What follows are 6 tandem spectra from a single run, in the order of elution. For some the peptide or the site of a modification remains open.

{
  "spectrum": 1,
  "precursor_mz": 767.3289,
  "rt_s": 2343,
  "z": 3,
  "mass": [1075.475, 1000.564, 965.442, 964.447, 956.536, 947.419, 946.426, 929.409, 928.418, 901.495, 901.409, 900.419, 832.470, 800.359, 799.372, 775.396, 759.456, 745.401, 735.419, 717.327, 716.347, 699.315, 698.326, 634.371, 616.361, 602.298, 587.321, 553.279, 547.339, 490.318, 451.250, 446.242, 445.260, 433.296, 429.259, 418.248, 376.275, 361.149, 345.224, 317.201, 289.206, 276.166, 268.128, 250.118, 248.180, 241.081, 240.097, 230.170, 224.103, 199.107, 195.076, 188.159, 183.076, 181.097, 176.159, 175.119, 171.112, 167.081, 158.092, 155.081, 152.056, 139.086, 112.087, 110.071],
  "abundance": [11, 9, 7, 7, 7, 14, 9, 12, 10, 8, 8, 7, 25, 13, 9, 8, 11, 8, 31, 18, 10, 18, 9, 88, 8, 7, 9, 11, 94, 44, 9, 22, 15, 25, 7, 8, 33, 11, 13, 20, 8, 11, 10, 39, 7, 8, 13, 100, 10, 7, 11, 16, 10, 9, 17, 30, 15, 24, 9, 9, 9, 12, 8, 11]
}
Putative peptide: (+229.16)-SQSSDT(+79.97)EQQS(+79.97)PTSGGGK(+229.16) selected as M+1 (50%); else (+229.16)-SQSS(+79.97)DTEQQS(+79.97)PTSGGGK(+229.16) selected as M+1 (25%); else (+229.16)-SQS(+79.97)SDTEQQS(+79.97)PTSGGGK(+229.16) selected as M+1 (15%)
Positional isomers that this scan does not fully resolve.
Measured neutral mass: 2298.965 Da (M+1 peak)
Ions assigned for the first candidate: 171.112 [int. PT-CO], 181.097 [int. PT-H2O], 199.107 [int. PT], 230.170 [cleaved tag], 289.206 [a1], 317.201 [b1], 376.275 [y1], 433.296 [y2], 445.260 [b2], 451.250 [y8-H3PO4^2], 490.318 [y3], 547.339 [y4], 602.298 [b4-NH3], 616.361 [y5-H2O], 634.371 [y5], 717.327 [b5-NH3], 735.419 [y6], 832.470 [y7], 901.495 [y8-H3PO4], 946.426 [b7-H3PO4]

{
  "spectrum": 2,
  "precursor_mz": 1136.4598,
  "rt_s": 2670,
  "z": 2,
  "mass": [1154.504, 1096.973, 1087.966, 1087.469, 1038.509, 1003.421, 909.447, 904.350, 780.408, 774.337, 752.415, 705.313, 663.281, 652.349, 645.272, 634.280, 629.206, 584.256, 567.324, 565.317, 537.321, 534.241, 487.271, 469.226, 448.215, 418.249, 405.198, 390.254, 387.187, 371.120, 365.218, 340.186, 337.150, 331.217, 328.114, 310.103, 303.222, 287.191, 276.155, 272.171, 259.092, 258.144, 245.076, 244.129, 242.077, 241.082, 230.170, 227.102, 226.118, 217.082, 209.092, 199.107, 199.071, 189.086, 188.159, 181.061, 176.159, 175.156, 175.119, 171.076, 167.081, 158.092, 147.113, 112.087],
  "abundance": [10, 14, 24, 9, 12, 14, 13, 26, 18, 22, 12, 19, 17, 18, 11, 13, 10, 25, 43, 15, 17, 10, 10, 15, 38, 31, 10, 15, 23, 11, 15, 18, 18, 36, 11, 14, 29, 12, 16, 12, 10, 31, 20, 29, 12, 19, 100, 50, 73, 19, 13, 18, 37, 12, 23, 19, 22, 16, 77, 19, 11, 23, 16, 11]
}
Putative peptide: (+229.16)-TSFSQEQSC(+57.02)DS(+79.97)AGEGSER selected as M+1 (90%); else (+229.16)-TSFSQEQS(+79.97)C(+57.02)DSAGEGSER selected as M+1 (5%)
Positional isomers that this scan does not fully resolve.
Formula: C83[13C]4H137N25[15N]O41PS | Intensity explained: 37% | Measured neutral mass: 2270.905 Da (M+1 peak)
Ions assigned for the first candidate: 112.087 [Imm-R-NH3], 158.092 [y1-NH3], 175.119 [y1], 230.170 [cleaved tag], 303.222 [a1], 331.217 [b1], 390.254 [a2], 418.249 [b2], 448.215 [y4], 537.321 [a3], 565.317 [b3], 634.280 [y6], 652.349 [b4], 705.313 [y7], 752.415 [a5], 774.337 [y8-H3PO4], 780.408 [b5], 909.447 [b6]

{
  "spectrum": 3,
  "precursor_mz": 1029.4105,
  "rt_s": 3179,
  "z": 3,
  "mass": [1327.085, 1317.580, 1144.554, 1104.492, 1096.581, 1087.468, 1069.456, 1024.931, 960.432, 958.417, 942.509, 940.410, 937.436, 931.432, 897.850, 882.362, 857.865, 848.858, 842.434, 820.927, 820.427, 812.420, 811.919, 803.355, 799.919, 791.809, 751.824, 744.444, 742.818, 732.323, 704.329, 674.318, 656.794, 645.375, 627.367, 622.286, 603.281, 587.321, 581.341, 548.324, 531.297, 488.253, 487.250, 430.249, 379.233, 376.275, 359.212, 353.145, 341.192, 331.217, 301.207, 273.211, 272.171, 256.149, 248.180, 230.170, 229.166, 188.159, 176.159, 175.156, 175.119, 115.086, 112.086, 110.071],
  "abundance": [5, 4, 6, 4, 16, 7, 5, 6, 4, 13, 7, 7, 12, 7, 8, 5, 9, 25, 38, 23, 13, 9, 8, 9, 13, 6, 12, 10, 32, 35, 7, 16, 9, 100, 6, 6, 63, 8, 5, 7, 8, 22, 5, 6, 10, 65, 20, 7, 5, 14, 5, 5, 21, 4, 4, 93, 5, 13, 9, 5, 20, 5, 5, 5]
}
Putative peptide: (+229.16)-EEDEPEERS(+79.97)GDET(+79.97)PGS(+79.97)EVPGDK(+229.16) (98%)
Formula: C111[13C]8H189N28[15N]2O59P3 | Mass error: -1.2 ppm | Intensity explained: 60% | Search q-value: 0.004 | Measured neutral mass: 3085.210 Da
Ions assigned: 112.086 [Imm-R-NH3], 230.170 [cleaved tag], 331.217 [a1], 359.212 [b1], 376.275 [y1], 488.253 [b2], 531.297 [y3-NH3], 548.324 [y3], 603.281 [b3], 622.286 [b8^2], 627.367 [y4-H2O], 645.375 [y4], 656.794 [b9-H3PO4^2], 704.329 [a4], 732.323 [b4], 742.818 [b11-H3PO4^2], 744.444 [y5], 791.809 [b11^2], 897.850 [b13-H3PO4^2], 940.410 [b6-H2O], 942.509 [y7-H3PO4], 958.417 [b6], 1069.456 [b7-H2O], 1087.468 [b7], 1096.581 [y9-H3PO4]

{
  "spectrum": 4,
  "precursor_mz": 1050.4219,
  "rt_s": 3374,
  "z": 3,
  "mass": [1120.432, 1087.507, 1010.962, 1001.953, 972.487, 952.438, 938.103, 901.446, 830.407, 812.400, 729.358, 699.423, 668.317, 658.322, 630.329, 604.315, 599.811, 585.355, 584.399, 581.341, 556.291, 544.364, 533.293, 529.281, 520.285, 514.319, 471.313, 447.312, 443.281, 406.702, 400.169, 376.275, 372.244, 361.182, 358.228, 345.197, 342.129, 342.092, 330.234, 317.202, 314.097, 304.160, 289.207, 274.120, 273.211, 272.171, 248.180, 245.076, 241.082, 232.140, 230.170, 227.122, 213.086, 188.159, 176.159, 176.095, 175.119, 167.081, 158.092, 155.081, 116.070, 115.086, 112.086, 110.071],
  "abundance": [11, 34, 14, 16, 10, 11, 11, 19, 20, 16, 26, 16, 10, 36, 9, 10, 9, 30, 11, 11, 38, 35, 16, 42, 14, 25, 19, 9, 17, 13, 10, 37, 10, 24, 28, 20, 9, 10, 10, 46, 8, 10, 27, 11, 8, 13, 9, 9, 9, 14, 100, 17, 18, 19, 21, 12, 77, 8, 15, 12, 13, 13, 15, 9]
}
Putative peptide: (+229.16)-SPDEATAADQES(+79.97)EDDLS(+79.97)AS(+79.97)RTSLER (10%); else (+229.16)-SPDEATAADQESEDDLSAS(+79.97)RT(+79.97)S(+79.97)LER (10%); else (+229.16)-SPDEATAADQES(+79.97)EDDLSAS(+79.97)RTS(+79.97)LER (10%); else (+229.16)-SPDEATAADQESEDDLS(+79.97)AS(+79.97)RTS(+79.97)LER (10%)
Positional isomers that this scan does not fully resolve.
Measured neutral mass: 3148.244 Da
Ions assigned for the first candidate: 112.086 [Imm-R-NH3], 158.092 [y1-NH3], 175.119 [y1], 230.170 [cleaved tag], 289.207 [a1], 304.160 [y2], 317.202 [b1], 342.129 [int. PDE], 529.281 [b3], 630.329 [a4], 658.322 [b4], 729.358 [b5], 812.400 [b6-H2O], 830.407 [b6], 901.446 [b7], 972.487 [b8], 1087.507 [b9]

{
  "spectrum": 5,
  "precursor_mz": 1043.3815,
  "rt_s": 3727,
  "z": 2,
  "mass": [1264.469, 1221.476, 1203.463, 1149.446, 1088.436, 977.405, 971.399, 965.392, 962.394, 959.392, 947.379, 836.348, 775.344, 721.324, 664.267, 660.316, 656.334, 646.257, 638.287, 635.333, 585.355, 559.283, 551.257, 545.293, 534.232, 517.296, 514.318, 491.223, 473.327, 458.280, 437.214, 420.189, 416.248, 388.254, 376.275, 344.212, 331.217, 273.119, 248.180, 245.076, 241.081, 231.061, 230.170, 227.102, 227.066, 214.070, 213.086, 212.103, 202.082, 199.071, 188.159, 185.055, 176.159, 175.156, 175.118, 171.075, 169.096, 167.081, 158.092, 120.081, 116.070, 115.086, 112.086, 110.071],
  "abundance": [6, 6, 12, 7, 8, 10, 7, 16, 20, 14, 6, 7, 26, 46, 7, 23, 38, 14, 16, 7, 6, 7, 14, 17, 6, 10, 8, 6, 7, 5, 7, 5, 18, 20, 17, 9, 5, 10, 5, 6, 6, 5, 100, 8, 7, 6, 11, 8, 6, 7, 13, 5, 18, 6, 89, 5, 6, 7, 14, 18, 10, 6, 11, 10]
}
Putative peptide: (+229.16)-WEDDS(+79.97)DEDM(+15.99)SNFDR (90%); else (+229.16)-WEDDSDEDM(+15.99)S(+79.97)NFDR (10%)
Positional isomers that this scan does not fully resolve.
Formula: C79[13C]4H118N20[15N]O38PS | Mass error: -1.2 ppm | Intensity explained: 59% | Measured neutral mass: 2084.748 Da
Ions assigned for the first candidate: 112.086 [Imm-R-NH3], 120.081 [Imm-F], 158.092 [y1-NH3], 175.118 [y1], 230.170 [cleaved tag], 273.119 [y2-NH3], 388.254 [a1], 416.248 [b1], 420.189 [y3-NH3], 437.214 [y3], 517.296 [a2], 534.232 [y4-NH3], 545.293 [b2], 551.257 [y4], 638.287 [y5], 660.316 [b3], 721.324 [y6-CH4SO], 775.344 [b4], 836.348 [y7-CH4SO], 959.392 [b6-H3PO4], 965.392 [y8-CH4SO], 1088.436 [b7-H3PO4], 1203.463 [b8-H3PO4]

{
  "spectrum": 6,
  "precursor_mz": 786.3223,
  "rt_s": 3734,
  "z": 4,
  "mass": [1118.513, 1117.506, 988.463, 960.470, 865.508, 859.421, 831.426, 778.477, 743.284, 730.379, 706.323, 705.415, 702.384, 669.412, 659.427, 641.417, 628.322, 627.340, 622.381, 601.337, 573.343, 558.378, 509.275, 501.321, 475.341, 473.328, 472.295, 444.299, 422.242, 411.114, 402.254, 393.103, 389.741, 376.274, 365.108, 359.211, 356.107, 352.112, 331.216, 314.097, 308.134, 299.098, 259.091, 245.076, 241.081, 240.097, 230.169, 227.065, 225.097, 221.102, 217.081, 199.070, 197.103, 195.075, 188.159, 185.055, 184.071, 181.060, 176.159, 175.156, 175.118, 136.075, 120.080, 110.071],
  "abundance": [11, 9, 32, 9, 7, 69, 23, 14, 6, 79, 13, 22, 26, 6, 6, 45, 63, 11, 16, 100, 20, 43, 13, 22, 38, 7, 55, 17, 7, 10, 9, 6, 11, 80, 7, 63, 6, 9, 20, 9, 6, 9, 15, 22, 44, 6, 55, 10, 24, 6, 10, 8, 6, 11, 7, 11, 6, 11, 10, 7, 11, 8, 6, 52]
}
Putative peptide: (+229.16)-ELEEEEENSDEDELDS(+79.97)HT(+79.97)M(+15.99)VK(+229.16) selected as M+1 (65%); else (+229.16)-ELEEEEENS(+79.97)DEDELDSHT(+79.97)M(+15.99)VK(+229.16) selected as M+1 (20%); else (+229.16)-ELEEEEENS(+79.97)DEDELDS(+79.97)HTM(+15.99)VK(+229.16) selected as M+1 (5%)
Positional isomers that this scan does not fully resolve.
Measured neutral mass: 3141.260 Da (M+1 peak)
Ions assigned for the first candidate: 110.071 [Imm-H], 217.081 [int. DE-CO], 227.065 [int. DE-H2O], 230.169 [cleaved tag], 241.081 [int. EE-H2O], 245.076 [int. DE], 259.091 [int. EE], 331.216 [a1], 359.211 [b1], 376.274 [y1], 444.299 [a2], 472.295 [b2], 475.341 [y2], 558.378 [y3-CH4SO], 573.343 [a3], 601.337 [b3], 622.381 [y3], 702.384 [a4], 705.415 [y4-H3PO4], 730.379 [b4], 831.426 [a5], 859.421 [b5], 960.470 [a6], 988.463 [b6], 1117.506 [b7], 1118.513 [b7 13C]

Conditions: Organism(s): Homo sapiens. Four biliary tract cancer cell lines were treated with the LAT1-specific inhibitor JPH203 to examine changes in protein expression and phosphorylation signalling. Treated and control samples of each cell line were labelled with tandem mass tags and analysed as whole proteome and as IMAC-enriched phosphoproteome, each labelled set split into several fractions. Conditions of this sample: strain: KKU-100; material: biliary tract cancer cells; extract: IMAC phosphopeptide enrichment. Digestion of the proteins employed trypsin. Measurements were performed with Q Exactive as the instrument.